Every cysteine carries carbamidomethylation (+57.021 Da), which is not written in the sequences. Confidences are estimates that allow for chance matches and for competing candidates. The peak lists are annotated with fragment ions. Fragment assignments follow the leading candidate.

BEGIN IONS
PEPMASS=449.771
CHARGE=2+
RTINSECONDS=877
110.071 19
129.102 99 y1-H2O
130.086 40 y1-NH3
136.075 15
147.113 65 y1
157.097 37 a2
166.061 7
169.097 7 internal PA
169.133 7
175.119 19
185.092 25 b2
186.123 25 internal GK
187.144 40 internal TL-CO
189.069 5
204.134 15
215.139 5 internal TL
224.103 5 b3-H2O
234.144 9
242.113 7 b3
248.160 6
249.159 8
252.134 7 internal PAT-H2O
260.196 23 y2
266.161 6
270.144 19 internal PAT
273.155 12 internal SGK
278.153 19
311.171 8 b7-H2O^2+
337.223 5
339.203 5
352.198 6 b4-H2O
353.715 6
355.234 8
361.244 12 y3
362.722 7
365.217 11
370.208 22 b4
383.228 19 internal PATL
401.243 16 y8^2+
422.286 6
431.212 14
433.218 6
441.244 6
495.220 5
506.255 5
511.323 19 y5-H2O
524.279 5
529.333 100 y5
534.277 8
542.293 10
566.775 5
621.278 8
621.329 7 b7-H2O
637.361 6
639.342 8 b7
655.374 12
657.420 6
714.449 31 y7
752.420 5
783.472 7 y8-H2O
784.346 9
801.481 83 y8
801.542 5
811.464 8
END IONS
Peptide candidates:
1. PSGKPATLK	0.99
PTMs: none | Calculated monoisotopic mass: 897.5284 Da | Explained intensity: 71% | Bond coverage: 7 of 8 | Protein: DNA repair nuclease/redox regulator APEX1 (APEX1, P27695) | Location: 55-63 | Organism: Homo sapiens

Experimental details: The sample was prepared from Homo sapiens. Sample details: clinical group: histologically normal; time: adult; material: CD8+ T cells; extract: basic reversed-phase peptide fractionation; method: basic reversed-phase fractionation, LTQ Orbitrap Elite; fraction: 17. Fragmentation used: HCD.